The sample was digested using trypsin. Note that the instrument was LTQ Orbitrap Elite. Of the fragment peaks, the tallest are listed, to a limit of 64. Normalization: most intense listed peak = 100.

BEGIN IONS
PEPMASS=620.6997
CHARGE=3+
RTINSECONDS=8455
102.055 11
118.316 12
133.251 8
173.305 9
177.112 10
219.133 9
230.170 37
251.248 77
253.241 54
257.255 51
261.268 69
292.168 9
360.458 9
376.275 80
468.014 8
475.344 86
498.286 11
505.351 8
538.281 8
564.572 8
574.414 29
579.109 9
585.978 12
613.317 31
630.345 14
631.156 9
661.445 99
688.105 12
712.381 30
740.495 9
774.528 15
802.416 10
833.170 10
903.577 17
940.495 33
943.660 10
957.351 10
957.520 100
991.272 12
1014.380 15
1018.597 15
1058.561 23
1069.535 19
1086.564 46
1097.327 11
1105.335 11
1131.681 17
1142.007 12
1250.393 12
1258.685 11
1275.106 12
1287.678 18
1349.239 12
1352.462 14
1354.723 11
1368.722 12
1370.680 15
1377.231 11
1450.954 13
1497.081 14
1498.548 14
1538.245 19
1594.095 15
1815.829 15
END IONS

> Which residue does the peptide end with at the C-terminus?
K, that is, lysine.

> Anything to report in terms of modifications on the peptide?
Yes. To be listed: a TMT 6/10/11-plex tag on the N-terminus and a TMT 6/10/11-plex tag on K12.

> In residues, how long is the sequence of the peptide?
12 amino acid residues.

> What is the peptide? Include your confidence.
[TMT6plex]-REDVLDELSVVK[TMT6plex] [very high]

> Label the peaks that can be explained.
[(376.28, "y1+ +K[TMT6plex]"), (475.34, "y2+ +V"), (574.41, "y3+ +V"), (661.45, "y4+ +S"), (774.53, "y5+ +L"), (903.58, "y6+ +E"), (1018.60, "y7+ +D"), (1131.68, "y8+ +L"), (630.35, "b3+ +[TMT6plex]-RED"), (957.52, "b6+ +VLD"), (1086.56, "b7+ +E"), (498.29, "b2-NH3+"), (613.32, "b3-NH3+"), (712.38, "b4-NH3+"), (940.50, "b6-NH3+"), (1069.54, "b7-NH3+"), (1368.72, "b10-NH3+"), (1058.56, "a7+"), (102.06, "imm. E"), (230.17, "tag ion")]